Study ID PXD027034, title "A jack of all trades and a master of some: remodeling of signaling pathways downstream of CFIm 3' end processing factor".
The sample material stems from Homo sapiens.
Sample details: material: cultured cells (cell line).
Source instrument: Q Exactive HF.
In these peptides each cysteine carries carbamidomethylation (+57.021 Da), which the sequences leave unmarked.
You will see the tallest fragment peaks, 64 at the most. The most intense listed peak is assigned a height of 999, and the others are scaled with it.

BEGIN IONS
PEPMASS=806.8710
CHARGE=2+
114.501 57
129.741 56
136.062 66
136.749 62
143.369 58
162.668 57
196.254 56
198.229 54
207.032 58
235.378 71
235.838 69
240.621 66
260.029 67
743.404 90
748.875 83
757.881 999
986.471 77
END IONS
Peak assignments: none
Plausible peptides: no peptide assigned